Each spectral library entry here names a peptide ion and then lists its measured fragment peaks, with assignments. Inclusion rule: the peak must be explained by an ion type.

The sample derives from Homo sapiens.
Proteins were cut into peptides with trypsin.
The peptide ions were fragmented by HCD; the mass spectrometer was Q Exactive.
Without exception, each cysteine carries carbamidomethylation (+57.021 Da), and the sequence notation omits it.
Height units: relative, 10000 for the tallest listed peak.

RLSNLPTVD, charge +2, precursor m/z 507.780
112.09 | 452 "immonium R-NH3",
134.04 | 988 "y1+",
171.11 | 1340 "int. PT-CO",
173.13 | 448 "int. LS-CO",
181.10 | 3066 "int. PT-H2O",
183.11 | 501 "int. LS-H2O",
199.11 | 1411 "int. PT",
201.12 | 495 "int. LS",
202.08 | 272 "int. SN",
233.11 | 3350 "y2+",
253.17 | 447 "b2-NH3+",
280.16 | 637 "int. PTV-H2O",
292.68 | 286 "b5++",
298.17 | 332 "int. PTV",
340.20 | 318 "b3-NH3+",
341.20 | 440 "b6++",
357.23 | 458 "b3+",
382.72 | 1918 "b7-H2O++",
391.73 | 1113 "b7++",
413.20 | 501 "y4-H2O+",
431.21 | 2502 "y4+",
432.26 | 3098 "b8-H2O++",
441.26 | 444 "b8++",
443.27 | 1216 "a4+",
454.24 | 1042 "b4-NH3+",
471.27 | 5679 "b4+",
498.78 | 1296 "prec-H2O++",
556.35 | 6426 "a5+",
567.33 | 494 "b5-NH3+",
584.35 | 10000 "b5+",
681.40 | 309 "b6+",
754.45 | 1908 "a7+",
764.44 | 7744 "b7-H2O+",
782.45 | 6465 "b7+",
853.52 | 352 "a8+",
881.52 | 510 "b8+"
Confidence: very strong, 99%